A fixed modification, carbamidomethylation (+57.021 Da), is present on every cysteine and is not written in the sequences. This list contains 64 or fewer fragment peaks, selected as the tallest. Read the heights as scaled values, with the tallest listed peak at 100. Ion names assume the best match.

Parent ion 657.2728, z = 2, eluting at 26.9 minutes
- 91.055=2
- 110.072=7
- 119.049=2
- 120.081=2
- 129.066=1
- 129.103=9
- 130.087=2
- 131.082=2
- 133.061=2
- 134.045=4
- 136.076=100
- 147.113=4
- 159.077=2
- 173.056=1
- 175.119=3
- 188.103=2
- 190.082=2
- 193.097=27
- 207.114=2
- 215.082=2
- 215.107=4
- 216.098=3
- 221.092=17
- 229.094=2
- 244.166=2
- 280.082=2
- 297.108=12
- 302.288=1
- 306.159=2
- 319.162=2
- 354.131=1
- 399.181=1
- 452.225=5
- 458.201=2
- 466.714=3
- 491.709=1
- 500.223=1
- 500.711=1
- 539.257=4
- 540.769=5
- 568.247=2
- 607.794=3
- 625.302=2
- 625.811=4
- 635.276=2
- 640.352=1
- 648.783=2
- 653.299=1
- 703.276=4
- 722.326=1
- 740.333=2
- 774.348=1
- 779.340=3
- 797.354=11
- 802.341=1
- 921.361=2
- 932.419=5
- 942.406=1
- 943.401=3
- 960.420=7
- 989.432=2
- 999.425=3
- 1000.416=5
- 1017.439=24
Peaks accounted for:
- 110.072: immonium H
- 134.045: y(1)
- 136.076: immonium Y
- 188.103: a(2)
- 193.097: internal GY-CO
- 216.098: b(2)
- 221.092: internal GY
- 297.108: y(2)
- 354.131: y(3)
- 399.181: b(8)++
- 452.225: b(4)
- 500.223: b(10)-H2O++
- 500.711: b(10)-NH3++
- 539.257: b(5)
- 625.302: a(6)
- 653.299: b(6)
- 722.326: b(7)-H2O
- 740.333: b(7)
- 779.340: b(8)-H2O
- 797.354: b(8)
- 932.419: a(9)
- 942.406: b(9)-H2O
- 960.420: b(9)
- 999.425: b(10)-H2O
- 1000.416: b(10)-NH3
- 1017.439: b(10)
Plausible peptides:
#1 NTVHSNSGYGYD - confident, 99%
Chemical formula: C55H76N16O22; Theoretical neutral mass: 1312.5320 Da; Precursor mass error: -0.7 ppm; Cleavages seen: 9 of 11; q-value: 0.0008; From protein: Mannuronan C-5-epimerase (MEP2, D8LD45); Neutral mass: 1312.531 Da; Stretches of unproven order: N1-T2, V3-H4

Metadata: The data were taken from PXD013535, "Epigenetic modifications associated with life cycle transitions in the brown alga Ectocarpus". The origin of the sample is Ectocarpus siliculosus. Sample details: strain: Ec32; material: histones from isolated nuclei; extract: acid-extracted histones, SDS-PAGE gel band, protease digest. Enzymatic digestion was performed using trypsin. Run on Q Exactive HF-X, fragmented with HCD.